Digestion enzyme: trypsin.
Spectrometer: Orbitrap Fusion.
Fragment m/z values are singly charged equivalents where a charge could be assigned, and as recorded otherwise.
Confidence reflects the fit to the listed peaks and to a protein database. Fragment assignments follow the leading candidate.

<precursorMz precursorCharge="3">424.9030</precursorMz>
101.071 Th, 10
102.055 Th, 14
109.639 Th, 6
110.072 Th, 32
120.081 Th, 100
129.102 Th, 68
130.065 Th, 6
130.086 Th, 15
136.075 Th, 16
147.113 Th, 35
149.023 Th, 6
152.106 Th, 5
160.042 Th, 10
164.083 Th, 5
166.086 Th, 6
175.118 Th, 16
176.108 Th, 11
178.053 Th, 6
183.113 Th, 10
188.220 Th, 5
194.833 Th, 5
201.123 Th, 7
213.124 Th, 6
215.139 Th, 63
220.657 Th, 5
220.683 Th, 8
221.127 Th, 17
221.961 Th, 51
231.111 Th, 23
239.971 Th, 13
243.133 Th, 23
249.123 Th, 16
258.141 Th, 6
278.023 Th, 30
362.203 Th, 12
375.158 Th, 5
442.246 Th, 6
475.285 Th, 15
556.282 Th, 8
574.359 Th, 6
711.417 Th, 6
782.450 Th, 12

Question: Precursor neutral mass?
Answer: Multiplying (m/z − 1.00728) by 3 gives a neutral mass of 1271.687 Da.

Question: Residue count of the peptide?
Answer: Number of residues: 11.

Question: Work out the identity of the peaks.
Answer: 147.113 is y1 +K; 362.203 is y3 +SQ; 475.285 is y4 +L; 574.359 is y5 +V; 711.417 is y6 +H; 782.450 is y7 +A; 442.246 is y8^2 +T; 243.133 is b2 +LE; 129.102 is y1-H2O; 130.086 is y1-NH3; 258.141 is y2-NH3; 215.139 is a2; 183.113 is int(LS-H2O); 201.123 is int(LS); 221.127 is int(FT-CO); 231.111 is int(FT-H2O); 249.123 is int(FT); 101.071 is immonium Q; 102.055 is immonium E; 110.072 is immonium H; 120.081 is immonium F

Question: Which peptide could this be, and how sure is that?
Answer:
1. LEFTAHVLSQK	confident, 99%

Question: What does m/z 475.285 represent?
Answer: The peak at m/z 475.285 is y4: the last 4 residues (LSQK), charge 1+.

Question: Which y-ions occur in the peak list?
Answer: y1, y3, y4, y5, y6, y7 and y8.

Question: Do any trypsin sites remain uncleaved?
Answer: No, none.

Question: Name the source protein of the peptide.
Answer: Olfactomedin-4 (OLFM4, Q6UX06), residues 102 to 112.